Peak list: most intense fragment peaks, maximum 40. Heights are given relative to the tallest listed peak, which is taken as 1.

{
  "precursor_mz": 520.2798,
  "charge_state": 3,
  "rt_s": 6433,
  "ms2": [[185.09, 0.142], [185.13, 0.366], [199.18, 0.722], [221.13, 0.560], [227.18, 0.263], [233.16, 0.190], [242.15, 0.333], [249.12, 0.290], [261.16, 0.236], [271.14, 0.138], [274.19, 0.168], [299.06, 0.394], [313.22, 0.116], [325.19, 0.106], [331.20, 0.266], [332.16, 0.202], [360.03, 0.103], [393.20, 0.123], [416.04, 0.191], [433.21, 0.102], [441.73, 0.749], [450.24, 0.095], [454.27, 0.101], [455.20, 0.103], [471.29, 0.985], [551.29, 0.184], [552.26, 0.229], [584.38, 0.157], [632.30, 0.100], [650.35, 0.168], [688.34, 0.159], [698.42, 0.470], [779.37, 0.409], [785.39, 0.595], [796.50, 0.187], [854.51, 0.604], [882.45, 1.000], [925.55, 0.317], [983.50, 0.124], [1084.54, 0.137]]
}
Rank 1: LLTFTTPPYGHPSK
Certainty: 0.99
Error: -1.0 ppm | Share of listed intensity explained: 38% | Bonds covered: 7 of 13 | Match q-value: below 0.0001 | From protein: Type I restriction system specificity protein (hsdS-2, Q8KBA9) | Location: 190-203 | Species: Chlorobaculum tepidum | Residues the ladder does not order: T3-F4, Y9-H11, P12-K14
Peaks accounted for:
199.18  a2
227.18  b2
331.20  y3
393.20  y7^2+
441.73  y8^2+
455.20  int. PYGH
552.26  int. PPYGH
688.34  y6
785.39  y7
882.45  y8
983.50  y9
1084.54  y10
Probable second peptide in the scan: LAGVNLPLNK (2+), giving b2 185.13, b3 242.15, y2 261.16, y4 471.29, y5 584.38, y6 698.42, y8 854.51, y9 925.55

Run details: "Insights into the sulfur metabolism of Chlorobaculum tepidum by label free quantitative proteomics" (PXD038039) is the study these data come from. Sample source (organism): Chlorobaculum tepidum TLS. Recorded for this sample: material: whole cell lysate; time: 40 hours post incubation. Proteins were proteolysed with trypsin. The method of fragmentation was HCD.